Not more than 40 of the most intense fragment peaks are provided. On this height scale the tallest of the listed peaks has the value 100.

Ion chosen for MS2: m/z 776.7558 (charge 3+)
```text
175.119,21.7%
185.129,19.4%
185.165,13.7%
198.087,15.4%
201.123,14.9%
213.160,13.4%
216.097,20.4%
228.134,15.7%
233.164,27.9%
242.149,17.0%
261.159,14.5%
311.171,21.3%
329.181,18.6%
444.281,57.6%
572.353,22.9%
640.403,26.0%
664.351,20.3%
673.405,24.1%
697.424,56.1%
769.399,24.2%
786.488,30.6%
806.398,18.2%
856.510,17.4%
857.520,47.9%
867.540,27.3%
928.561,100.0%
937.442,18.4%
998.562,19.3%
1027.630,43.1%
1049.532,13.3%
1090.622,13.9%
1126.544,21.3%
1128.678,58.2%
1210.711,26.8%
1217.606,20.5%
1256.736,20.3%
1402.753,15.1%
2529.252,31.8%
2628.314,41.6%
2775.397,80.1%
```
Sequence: LVSYSIN[Deamidated]GVDPAIMGIGPVPSIK 0.60
Neutral mass: 2327.246 Da
Interpreted peaks:
y(4): 444.281
y(7): 697.424
y(9): 867.540
y(6): 640.403
b(12): 1217.606
y(10): 998.562
internal-GIG: 228.134
a(2): 185.165
b(2): 213.160

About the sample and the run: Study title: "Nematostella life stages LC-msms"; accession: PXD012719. Organism(s): Nematostella vectensis. The proteins were cleaved with trypsin. Instrument used: Q Exactive. Note that fragments of known charge are reported as if singly charged.